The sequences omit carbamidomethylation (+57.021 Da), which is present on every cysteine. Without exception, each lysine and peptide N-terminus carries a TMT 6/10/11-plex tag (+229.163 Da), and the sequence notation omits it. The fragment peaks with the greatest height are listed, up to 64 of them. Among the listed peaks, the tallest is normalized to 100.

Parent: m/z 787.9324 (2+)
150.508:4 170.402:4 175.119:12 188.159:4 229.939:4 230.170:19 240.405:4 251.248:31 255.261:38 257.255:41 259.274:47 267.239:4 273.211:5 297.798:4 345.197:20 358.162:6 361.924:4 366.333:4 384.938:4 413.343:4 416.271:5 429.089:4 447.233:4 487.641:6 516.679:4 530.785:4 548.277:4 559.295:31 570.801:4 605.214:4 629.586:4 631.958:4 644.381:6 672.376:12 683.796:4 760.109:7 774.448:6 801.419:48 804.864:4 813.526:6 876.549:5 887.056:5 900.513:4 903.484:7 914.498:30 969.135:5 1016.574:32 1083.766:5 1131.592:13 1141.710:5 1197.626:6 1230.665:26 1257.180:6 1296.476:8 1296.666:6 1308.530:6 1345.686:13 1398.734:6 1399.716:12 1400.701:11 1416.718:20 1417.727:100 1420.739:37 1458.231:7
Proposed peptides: {"DVDIEIITSGQR": "99%"}
Precursor mass error: -0.8 ppm | Intensity explained: 35% | Cleavages seen: 9 of 11 | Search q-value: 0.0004 | Species: Mytilus galloprovincialis | Observed mass: 1573.850 Da | Order taken from the database: S9-Q11
Identified fragments: 801.42 -> b5; 1016.57 -> y9; 559.30 -> b3; 914.50 -> b6; 1230.67 -> y11; 345.20 -> b1; 230.17 -> intact tag; 1131.59 -> y10; 175.12 -> y1; 672.38 -> b4; 903.48 -> y8; 774.45 -> y7; 644.38 -> a4; 358.16 -> DIE internal; 416.27 -> a2; 548.28 -> y5; 447.23 -> y4

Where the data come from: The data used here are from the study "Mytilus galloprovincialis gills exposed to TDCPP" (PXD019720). Taxon: Mytilus galloprovincialis. The sample was digested using trypsin. Spectra from LTQ Orbitrap Elite.